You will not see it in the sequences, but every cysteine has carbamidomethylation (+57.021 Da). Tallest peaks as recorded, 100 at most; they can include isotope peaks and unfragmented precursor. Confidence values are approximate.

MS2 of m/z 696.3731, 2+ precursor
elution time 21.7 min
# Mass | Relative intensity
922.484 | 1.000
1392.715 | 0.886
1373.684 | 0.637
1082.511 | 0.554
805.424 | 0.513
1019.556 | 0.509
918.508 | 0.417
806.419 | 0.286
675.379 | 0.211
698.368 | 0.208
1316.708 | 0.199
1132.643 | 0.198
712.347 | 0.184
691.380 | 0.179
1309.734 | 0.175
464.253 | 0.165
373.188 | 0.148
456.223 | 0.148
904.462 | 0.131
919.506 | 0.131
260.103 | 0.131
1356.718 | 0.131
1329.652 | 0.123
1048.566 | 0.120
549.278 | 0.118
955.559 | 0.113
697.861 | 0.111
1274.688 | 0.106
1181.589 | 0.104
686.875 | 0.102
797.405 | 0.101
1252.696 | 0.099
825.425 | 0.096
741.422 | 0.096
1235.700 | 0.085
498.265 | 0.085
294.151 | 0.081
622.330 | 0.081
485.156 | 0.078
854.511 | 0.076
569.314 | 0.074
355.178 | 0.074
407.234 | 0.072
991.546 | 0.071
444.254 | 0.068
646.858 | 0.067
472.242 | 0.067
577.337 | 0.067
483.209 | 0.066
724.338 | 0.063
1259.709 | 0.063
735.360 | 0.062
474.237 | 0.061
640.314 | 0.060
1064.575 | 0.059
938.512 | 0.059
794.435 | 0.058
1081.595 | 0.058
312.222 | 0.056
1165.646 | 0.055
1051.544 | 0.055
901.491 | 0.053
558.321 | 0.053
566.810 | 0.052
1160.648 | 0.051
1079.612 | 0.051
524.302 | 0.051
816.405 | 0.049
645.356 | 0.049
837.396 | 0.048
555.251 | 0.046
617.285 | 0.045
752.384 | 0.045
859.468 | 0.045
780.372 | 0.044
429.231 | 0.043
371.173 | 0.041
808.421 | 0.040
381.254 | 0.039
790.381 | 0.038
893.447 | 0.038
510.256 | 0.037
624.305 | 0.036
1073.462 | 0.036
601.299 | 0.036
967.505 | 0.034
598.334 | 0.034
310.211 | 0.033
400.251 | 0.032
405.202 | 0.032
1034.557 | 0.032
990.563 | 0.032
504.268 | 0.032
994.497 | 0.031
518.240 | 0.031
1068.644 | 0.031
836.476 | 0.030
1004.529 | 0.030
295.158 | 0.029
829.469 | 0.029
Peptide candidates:
  GW(+15.99)LTINNIGIM(+15.99)K: 0.75
Neutral mass: 1390.732 Da
Marked peaks:
m/z 260.103: b2
m/z 294.151: y2
m/z 355.178: b3-H2O
m/z 373.188: b3
m/z 407.234: y3
m/z 456.223: b4-H2O
m/z 464.253: y4
m/z 474.237: b4
m/z 569.314: b5-H2O
m/z 577.337: y5
m/z 691.380: y6
m/z 741.422: y7-CH4SO
m/z 797.405: b7-H2O
m/z 805.424: y7
m/z 854.511: y8-CH4SO
m/z 901.491: y8-NH3
m/z 918.508: y8
m/z 919.506: y8 M+1
m/z 955.559: y9-CH4SO
m/z 967.505: b9-H2O
m/z 1019.556: y9
m/z 1068.644: y10-CH4SO
m/z 1132.643: y10
m/z 1316.708: y11-H2O

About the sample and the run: The sample originates from Mus musculus. Sample details: extract: BONCAT-labelled protein enrichment (DBCO beads). The digest was prepared with trypsin. Measured on timsTOF Pro.